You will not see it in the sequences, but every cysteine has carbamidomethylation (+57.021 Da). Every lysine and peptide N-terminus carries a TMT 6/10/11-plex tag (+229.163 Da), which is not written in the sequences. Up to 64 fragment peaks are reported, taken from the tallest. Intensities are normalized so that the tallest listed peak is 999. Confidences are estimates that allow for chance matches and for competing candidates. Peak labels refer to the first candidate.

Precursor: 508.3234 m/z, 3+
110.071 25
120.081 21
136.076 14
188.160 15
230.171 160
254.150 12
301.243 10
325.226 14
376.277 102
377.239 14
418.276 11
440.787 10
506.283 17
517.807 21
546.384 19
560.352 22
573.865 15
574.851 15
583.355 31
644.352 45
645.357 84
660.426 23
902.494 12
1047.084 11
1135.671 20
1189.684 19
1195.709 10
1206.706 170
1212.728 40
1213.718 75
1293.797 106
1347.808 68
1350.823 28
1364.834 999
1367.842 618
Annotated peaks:
Imm-F: 120.081
whole tag: 230.171
y1: 376.277
b1: 377.239
b2: 506.283
b5^2: 517.807
y3: 546.384
y6^2: 573.865
y4: 660.426
Plausible peptides:
1. FEKNGIK | fairly confident, 90%
Calculated mass: 1521.9487 Da | Mass error: -0.2 ppm | Explained intensity: 14%

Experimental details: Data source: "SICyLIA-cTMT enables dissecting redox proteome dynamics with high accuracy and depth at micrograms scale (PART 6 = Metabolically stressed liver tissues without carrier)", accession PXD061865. The sample comes from Mus musculus. Sample conditions: strain: C57BL/6J background; material: liver; tmt channels: wild type and ob/ob mouse livers. Proteolysis was carried out with trypsin. Measurements were performed with Orbitrap Fusion Lumos as the instrument. Fragments with a clear isotope pattern were recalculated as singly charged ions.